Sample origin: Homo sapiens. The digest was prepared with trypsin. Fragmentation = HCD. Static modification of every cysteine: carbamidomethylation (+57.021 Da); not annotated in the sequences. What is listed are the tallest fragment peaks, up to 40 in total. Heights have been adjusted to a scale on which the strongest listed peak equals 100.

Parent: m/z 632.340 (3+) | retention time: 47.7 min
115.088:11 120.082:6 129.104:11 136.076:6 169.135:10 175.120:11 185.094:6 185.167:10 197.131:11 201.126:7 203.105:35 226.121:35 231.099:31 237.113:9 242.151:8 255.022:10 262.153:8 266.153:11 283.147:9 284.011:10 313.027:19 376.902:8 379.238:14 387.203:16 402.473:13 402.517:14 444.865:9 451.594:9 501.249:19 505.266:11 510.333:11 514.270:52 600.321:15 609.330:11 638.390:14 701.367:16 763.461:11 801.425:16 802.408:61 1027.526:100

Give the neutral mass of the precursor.
1893.998 Da; that is (m/z − 1.00728) times 3.

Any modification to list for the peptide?
None to report.

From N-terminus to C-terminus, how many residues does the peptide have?
17 residues in total.

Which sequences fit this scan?
TEPVSILQPQTTVNPDR - 99%

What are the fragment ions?
y1 175.120
y3 387.203
y4 501.249
y5 600.321
y6 701.367
y7 802.408
y9 1027.526
y9++ 514.270
b2 231.099
y9-H2O++ 505.266
b6-H2O 609.330
a2 203.105
internal PV-CO 169.135
internal PV 197.131
internal SI 201.126
internal QP 226.121
internal LQ 242.151
internal PVSIL 510.333

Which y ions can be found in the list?
y1, y3, y4, y5, y6, y7 and y9.

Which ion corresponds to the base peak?
At m/z 1027.526 the ion is y9, which denotes the last 9 residues (PQTTVNPDR), charge 1+.

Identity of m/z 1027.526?
m/z 1027.526 is due to y9, that is, the last 9 residues (PQTTVNPDR), charge 1+.